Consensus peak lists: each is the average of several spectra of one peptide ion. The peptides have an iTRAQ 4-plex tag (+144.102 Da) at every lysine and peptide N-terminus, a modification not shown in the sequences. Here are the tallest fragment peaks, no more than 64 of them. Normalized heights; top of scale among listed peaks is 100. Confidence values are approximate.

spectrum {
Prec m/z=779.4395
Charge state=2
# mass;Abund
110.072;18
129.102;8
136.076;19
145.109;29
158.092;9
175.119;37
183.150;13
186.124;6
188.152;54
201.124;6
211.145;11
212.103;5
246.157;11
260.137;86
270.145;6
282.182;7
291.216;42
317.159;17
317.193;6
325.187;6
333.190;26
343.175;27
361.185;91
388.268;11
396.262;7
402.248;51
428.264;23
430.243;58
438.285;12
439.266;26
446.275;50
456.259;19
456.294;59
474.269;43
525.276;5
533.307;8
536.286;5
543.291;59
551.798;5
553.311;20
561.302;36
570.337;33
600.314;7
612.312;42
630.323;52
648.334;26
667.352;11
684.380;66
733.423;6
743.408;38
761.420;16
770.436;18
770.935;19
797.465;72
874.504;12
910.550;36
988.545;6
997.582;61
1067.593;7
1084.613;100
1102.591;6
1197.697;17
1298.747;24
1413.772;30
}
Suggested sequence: DTISSLLNNPLAR (99%)
Modified residues: only the fixed ones | Chemical formula: C64[13C]3H116N19[15N]O22 | Calculated monoisotopic mass: 1556.8644 Da | Backbone bonds with an ion: 11 of 12
Peaks accounted for: {"y1+ +R": 175.119, "y2+ +A": 246.157, "y4+ +PL": 456.294, "y5+ +N": 570.337, "y6+ +N": 684.380, "y7+ +L": 797.465, "y8+ +L": 910.550, "y9+ +S": 997.582, "y10+ +S": 1084.613, "y11+ +I": 1197.697, "y12+ +T": 1298.747, "b1+ +D": 260.137, "b2+ +T": 361.185, "b3+ +I": 474.269, "b4+ +S": 561.302, "b5+ +S": 648.334, "b6+ +L": 761.420, "b7+ +L": 874.504, "b8+ +N": 988.545, "b9+ +N": 1102.591, "y1-NH3+": 158.092, "y4-H2O+": 438.285, "y4-NH3+": 439.266, "y5-NH3+": 553.311, "y6-NH3+": 667.352, "y10-NH3+": 1067.593, "b2-H2O+": 343.175, "b3-H2O+": 456.259, "b4-H2O+": 543.291, "b5-H2O+": 630.323, "b6-H2O+": 743.408, "a2+": 333.190, "a3+": 446.275, "a4+": 533.307, "a6+": 733.423, "prec-H2O++": 770.436, "prec-NH3++": 770.935, "internal-PL-CO": 183.150, "internal-IS": 201.124, "internal-PL": 211.145, "internal-NP": 212.103, "internal-PLA": 282.182, "internal-NPL": 325.187, "cleaved tag": 145.109}

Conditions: This one is from Plasmodium falciparum. Fragmentation technique: HCD.